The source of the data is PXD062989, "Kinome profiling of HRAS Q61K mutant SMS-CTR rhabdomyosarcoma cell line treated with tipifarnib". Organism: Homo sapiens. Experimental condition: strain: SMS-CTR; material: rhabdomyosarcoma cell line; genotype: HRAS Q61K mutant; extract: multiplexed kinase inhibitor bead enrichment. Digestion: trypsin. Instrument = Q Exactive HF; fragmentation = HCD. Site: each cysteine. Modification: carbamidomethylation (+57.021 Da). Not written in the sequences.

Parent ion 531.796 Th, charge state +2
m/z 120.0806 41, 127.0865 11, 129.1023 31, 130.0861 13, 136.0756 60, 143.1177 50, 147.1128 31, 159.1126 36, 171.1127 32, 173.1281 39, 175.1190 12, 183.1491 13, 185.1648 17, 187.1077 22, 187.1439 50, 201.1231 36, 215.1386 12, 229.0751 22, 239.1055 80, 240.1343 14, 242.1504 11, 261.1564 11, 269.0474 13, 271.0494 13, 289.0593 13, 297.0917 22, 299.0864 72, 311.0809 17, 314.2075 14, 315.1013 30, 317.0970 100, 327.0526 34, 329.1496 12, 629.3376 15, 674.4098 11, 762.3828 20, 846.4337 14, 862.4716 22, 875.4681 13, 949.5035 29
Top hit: LSGMDVTIVK
Estimated probability: 0.85
Alternatives: none of these - 0.15
Formula: C46H83N11O15S | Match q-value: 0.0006 | Protein: Acylglycerol kinase, mitochondrial (AGK, Q53H12) | Location: 90-99 | Measured neutral mass: 1061.577 Da | Order not fixed by the main ion series: G3-M4, D5-V9
Fragment matches:
* 147.1128 = y1+
* 674.4098 = y6+
* 862.4716 = y8+
* 949.5035 = y9+
* 201.1231 = b2+
* 129.1023 = y1-H2O+
* 130.0861 = y1-NH3+
* 240.1343 = b3-H2O+
* 173.1281 = a2+